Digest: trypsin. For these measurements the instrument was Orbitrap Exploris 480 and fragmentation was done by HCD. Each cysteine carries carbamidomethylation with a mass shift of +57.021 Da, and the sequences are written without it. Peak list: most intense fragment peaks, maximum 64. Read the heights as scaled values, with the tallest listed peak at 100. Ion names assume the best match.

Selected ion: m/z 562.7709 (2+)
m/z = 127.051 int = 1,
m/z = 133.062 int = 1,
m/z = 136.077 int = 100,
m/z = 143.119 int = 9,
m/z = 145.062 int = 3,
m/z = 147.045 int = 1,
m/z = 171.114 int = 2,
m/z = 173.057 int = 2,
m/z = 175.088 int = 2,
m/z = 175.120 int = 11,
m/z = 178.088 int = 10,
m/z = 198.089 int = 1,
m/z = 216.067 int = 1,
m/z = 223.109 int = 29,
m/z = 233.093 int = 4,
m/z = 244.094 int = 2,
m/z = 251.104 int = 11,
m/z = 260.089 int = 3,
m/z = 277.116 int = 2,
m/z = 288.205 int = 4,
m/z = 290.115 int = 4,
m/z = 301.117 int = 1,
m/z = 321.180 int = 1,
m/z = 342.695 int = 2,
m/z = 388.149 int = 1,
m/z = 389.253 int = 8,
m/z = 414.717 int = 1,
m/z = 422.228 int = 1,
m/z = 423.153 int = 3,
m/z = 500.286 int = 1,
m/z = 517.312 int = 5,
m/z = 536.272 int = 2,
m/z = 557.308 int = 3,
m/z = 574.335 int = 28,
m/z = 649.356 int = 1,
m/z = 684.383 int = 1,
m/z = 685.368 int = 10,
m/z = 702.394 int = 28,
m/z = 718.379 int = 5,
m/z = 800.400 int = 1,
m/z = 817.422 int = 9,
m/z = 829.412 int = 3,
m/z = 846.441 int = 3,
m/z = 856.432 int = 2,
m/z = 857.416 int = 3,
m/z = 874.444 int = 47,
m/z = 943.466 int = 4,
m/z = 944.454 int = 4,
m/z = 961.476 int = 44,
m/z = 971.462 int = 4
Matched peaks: 175.120: y1 +R, 288.205: y2 +I, 389.253: y3 +T, 517.312: y4 +Q, 574.335: y5 +G, 702.394: y6 +Q, 817.422: y7 +D, 874.444: y8 +G, 961.476: y9 +S, 251.104: b2 +YS, 423.153: b4 +GD, 500.286: y4-NH3, 557.308: y5-NH3, 684.383: y6-H2O, 685.368: y6-NH3, 342.695: y6-H2O 2+, 800.400: y7-NH3, 856.432: y8-H2O, 857.416: y8-NH3, 943.466: y9-H2O, 944.454: y9-NH3, 233.093: b2-H2O, 290.115: b3-H2O, 223.109: a2, 127.051: int SG-H2O, 145.062: int SG, 173.057: int GD, 244.094: int DQ, 260.089: int SGD, 301.117: int GDQ, 388.149: int SGDQ, 136.077: immonium Y
Suggested sequence: YSGDQGQTIR 99%
PTMs: none; Calculated monoisotopic mass: 1123.5258 Da; Cleavages seen: 9 of 9